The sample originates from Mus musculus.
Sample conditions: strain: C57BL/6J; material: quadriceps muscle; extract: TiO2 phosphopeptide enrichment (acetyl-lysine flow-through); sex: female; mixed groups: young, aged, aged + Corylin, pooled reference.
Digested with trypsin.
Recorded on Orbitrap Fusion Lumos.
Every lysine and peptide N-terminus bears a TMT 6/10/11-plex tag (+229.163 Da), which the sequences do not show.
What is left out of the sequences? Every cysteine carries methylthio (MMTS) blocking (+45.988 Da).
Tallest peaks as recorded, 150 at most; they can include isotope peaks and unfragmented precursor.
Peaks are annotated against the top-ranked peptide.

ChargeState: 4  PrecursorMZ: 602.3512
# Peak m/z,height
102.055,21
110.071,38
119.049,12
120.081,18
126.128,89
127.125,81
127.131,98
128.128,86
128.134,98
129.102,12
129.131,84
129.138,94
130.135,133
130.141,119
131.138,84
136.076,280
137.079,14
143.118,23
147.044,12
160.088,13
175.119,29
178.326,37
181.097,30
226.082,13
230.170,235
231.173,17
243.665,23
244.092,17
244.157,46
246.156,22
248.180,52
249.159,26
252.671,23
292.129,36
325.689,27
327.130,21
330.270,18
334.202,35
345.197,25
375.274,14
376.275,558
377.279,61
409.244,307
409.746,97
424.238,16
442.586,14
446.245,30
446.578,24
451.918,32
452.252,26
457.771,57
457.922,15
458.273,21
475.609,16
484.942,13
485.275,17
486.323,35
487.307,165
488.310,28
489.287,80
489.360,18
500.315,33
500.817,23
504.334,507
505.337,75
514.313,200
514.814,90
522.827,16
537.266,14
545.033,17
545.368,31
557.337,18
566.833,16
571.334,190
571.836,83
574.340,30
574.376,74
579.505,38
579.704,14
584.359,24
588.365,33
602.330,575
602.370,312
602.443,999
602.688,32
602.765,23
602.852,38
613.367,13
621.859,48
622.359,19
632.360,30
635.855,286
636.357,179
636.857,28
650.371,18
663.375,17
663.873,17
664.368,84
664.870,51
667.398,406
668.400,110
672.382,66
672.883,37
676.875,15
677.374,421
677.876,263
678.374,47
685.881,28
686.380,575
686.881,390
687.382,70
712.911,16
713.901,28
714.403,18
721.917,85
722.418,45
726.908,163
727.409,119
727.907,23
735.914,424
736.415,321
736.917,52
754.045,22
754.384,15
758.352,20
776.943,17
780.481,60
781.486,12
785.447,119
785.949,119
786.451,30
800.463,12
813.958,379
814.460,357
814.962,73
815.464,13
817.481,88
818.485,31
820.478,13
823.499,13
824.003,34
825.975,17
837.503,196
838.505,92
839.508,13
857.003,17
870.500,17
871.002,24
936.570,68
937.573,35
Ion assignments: 376.275 y1, 504.334 y2, 252.671 y2++, 667.398 y3, 334.202 y3++, 780.481 y4, 837.503 y5, 936.570 y6, 345.197 b1, 817.481 b3, 409.244 b3++, 457.771 b4++, 514.313 b5++, 571.334 b6++, 635.855 b7++, 686.380 b8++, 735.914 b9++, 785.447 b10++, 813.958 b11++, 870.500 b12++, 486.323 y2-H2O, 487.307 y2-NH3, 244.157 y2-NH3++, 650.371 y3-NH3, 325.689 y3-NH3++, 820.478 y5-NH3, 800.463 b3-NH3, 677.374 b8-H2O++, 726.908 b9-H2O++, 226.082 int(NE-H2O), 244.092 int(NE), 292.129 int(YQ), 102.055 imm. E, 136.076 imm. Y, 230.170 whole tag, 126.128 reporter, 127.125 reporter, 127.131 reporter, 128.128 reporter, 128.134 reporter, 129.131 reporter, 129.138 reporter, 130.135 reporter, 130.141 reporter, 131.138 reporter, 137.079 imm. Y isotope, 231.173 whole tag isotope, 377.279 y1 isotope, 409.746 b3++ isotope, 458.273 b4++ isotope, 488.310 y2-NH3 isotope, 505.337 y2 isotope, 514.814 b5++ isotope, 571.836 b6++ isotope, 636.357 b7++ isotope, 636.857 b7++ 2nd isotope, 668.400 y3 isotope, 677.876 b8-H2O++ isotope, 678.374 b8-H2O++ 2nd isotope, 686.881 b8++ isotope, 687.382 b8++ 2nd isotope, 727.409 b9-H2O++ isotope, 727.907 b9-H2O++ 2nd isotope, 736.415 b9++ isotope, 736.917 b9++ 2nd isotope, 781.486 y4 isotope, 785.949 b10++ isotope, 786.451 b10++ 2nd isotope, 814.460 b11++ isotope, 814.962 b11++ 2nd isotope, 815.464 b11++ 3rd isotope, 818.485 b3 isotope, 838.505 y5 isotope, 839.508 y5 2nd isotope, 871.002 b12++ isotope, 937.573 y6 isotope
Leading candidate: N[Deamidated]KDPLNETVVGLYQK - secure, 99%
Calculated mass: 2405.3775 Da
Error: -0.7 ppm
Measured neutral mass: 2405.376 Da
Order not shown by the fragments: K2-D3